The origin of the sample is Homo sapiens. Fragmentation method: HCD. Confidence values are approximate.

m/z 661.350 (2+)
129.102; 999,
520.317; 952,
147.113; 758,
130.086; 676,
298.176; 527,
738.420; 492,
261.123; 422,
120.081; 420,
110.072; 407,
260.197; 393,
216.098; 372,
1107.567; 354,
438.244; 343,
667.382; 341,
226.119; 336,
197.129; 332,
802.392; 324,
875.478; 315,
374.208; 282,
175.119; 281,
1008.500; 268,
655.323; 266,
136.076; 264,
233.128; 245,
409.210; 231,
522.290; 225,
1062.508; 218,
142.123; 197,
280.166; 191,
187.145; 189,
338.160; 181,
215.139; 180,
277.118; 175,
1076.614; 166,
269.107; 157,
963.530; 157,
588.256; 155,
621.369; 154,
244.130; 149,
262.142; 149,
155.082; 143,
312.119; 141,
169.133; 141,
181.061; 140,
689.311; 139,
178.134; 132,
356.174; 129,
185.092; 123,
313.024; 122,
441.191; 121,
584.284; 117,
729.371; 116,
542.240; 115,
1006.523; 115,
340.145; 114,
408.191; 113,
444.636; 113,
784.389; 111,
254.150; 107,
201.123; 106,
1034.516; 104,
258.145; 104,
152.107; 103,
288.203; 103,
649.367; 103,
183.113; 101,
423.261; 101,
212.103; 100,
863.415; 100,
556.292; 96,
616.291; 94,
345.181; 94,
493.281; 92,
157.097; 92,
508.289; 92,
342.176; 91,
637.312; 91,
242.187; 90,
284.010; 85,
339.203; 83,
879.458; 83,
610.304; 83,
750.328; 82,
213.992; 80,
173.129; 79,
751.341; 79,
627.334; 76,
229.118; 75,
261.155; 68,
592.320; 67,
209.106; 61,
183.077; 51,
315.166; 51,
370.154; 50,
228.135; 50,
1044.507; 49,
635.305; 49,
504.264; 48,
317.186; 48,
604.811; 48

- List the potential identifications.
  LTTMHAFPYIK
Est. probability: 0.99

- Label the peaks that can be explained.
  147.113 → y1
260.197 → y2
423.261 → y3
520.317 → y4
667.382 → y5
738.420 → y6
875.478 → y7
438.244 → y7²⁺
1006.523 → y8
1107.567 → y9
604.811 → y10²⁺
215.139 → b2
584.284 → b5
655.323 → b6
802.392 → b7
1062.508 → b9
129.102 → y1-H2O
130.086 → y1-NH3
242.187 → y2-H2O
197.129 → b2-H2O
298.176 → b3-H2O
637.312 → b6-H2O
1044.507 → b9-H2O
187.145 → a2
556.292 → a5
1034.516 → a9
233.128 → int. PY-CO
261.123 → int. PY
269.107 → int. MH
340.145 → int. MHA
356.174 → int. HAF
370.154 → int. TMH
374.208 → int. PYI
408.191 → int. FPY
441.191 → int. TMHA
110.072 → immonium H
120.081 → immonium F
136.076 → immonium Y

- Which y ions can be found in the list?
  y1, y2, y3, y4, y5, y6, y7, y8, y9 and y10.

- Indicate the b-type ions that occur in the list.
  b2, b5, b6, b7 and b9.